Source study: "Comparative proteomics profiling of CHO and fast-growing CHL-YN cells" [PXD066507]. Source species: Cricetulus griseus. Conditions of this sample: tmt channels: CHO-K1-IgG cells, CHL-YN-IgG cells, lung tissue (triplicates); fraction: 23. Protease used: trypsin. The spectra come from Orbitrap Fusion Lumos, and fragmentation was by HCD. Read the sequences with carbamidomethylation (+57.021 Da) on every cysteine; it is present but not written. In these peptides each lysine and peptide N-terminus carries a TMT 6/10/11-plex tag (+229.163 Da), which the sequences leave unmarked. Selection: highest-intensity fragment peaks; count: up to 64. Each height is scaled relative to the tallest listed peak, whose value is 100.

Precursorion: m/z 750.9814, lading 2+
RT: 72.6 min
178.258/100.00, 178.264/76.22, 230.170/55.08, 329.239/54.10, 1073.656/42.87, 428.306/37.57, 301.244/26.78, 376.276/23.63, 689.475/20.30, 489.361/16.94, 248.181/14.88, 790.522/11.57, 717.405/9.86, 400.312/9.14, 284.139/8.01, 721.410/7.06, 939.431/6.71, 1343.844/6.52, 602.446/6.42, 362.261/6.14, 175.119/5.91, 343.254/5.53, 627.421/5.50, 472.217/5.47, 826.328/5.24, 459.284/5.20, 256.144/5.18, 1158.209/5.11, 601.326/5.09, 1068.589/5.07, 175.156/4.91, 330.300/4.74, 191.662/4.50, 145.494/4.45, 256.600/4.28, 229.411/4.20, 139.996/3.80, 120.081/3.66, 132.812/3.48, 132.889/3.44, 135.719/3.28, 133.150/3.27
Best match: VVPWTSILK
How sure: confident
PTMs: only the fixed ones | Precursor mass error: +0.1 ppm | Intensity explained: 48% | Order not shown by the fragments: P3-W4
Peak identities: 376.276 is y1 +K; 489.361 is y2 +L; 602.446 is y3 +I; 689.475 is y4 +S; 790.522 is y5 +T; 1073.656 is y7 +PW; 329.239 is b1 +V; 428.306 is b2 +V; 301.244 is a1; 400.312 is a2; 472.217 is internal PWTS; 230.170 is intact tag